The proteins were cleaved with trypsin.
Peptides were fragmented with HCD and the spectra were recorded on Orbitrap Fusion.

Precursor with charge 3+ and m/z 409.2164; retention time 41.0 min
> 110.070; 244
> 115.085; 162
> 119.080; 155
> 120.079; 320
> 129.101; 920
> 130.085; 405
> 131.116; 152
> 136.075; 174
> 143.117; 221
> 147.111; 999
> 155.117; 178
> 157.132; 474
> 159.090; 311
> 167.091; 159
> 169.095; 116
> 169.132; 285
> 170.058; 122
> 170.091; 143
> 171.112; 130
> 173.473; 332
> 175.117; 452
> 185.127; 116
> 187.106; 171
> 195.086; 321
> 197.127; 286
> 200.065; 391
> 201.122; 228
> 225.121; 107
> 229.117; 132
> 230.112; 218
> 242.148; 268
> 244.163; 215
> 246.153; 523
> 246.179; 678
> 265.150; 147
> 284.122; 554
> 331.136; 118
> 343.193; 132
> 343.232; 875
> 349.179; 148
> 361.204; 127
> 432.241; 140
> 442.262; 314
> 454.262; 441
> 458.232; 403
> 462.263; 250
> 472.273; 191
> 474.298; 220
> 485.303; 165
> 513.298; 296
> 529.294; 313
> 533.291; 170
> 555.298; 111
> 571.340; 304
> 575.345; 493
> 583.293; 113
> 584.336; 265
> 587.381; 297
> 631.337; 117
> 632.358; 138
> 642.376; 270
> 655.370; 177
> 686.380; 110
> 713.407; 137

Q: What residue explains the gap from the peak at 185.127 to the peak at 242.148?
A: The gap amounts to 57.021; the matching residue is glycine (G) at residue mass 57.021.

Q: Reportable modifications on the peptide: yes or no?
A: No reportable modification.

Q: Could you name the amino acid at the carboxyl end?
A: Lysine, written K.

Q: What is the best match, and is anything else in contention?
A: ALGHGFNPADVK - confident, 99%

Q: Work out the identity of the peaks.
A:
  110.070 Imm-H
  120.079 Imm-F
  129.101 y1-H2O
  130.085 y1-NH3
  147.111 y1
  157.132 a2
  185.127 b2
  242.148 b3
  246.179 y2
  265.150 y5 2+
  284.122 int(PAD)
  343.193 y3-H2O
  361.204 y3
  432.241 y4
  529.294 y5
  555.298 a6
  583.293 b6
Probable co-eluting peptide: KVDVAAAVEPVK (3+, m/z 409.24): y3 343.232, b4 442.262, y4 472.273, b5 513.298, y5 571.340, b6 584.336, y6 642.376, b7 655.370, y7 713.407